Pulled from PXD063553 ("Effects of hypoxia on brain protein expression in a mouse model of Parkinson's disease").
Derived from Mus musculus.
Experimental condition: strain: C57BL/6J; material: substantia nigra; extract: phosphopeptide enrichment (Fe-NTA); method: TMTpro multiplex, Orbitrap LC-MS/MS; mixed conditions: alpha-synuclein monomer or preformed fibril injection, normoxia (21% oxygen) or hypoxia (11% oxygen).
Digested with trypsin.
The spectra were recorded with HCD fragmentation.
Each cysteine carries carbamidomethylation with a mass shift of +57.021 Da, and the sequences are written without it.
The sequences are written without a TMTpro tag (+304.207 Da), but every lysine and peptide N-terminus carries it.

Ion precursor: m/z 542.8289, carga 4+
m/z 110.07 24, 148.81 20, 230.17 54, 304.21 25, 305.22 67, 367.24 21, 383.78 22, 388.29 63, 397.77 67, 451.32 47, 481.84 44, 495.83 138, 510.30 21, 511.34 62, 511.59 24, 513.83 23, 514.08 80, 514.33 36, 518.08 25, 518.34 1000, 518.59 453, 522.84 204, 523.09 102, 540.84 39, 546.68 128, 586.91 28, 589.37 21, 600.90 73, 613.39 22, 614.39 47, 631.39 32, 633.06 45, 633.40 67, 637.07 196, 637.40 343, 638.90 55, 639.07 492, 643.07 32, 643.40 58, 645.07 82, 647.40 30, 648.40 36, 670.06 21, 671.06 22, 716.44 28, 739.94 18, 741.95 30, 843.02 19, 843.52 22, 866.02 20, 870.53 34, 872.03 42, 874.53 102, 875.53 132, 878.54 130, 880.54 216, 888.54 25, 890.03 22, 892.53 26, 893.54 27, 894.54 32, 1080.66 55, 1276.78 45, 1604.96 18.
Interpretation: GKPVPIHGS[Phospho]RK (0.99)
Modified residues: phosphorylation on S9
Molecular formula: C76[13C]21H166N21[15N]6O25P
Calculated monoisotopic mass: 2167.2812 Da
Mass error: +2.4 ppm
Cleavages seen: 5 of 10
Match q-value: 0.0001
Source protein: 2',3'-cyclic-nucleotide 3'-phosphodiesterase (Cnp, P16330)
Species: Mus musculus
Observed mass: 2167.286 Da
Residues the ladder does not order: G1-K2, P3-V4, P5-I6, H7-S9
Fragment assignments: imm(H) 110.07, y2++ 304.21, tag ion 305.22, y4-H3PO4++ 367.24, b2++ 397.77, y1 451.32, b4++ 495.83, precursor-H3PO4++++ 518.34, precursor-H3PO4++++ isotope 518.59, y7-H3PO4++ 540.84, b6++ 600.90, y9-H3PO4++ 638.90, y5-H3PO4 870.53, y7-H3PO4 1080.66, y9-H3PO4 1276.78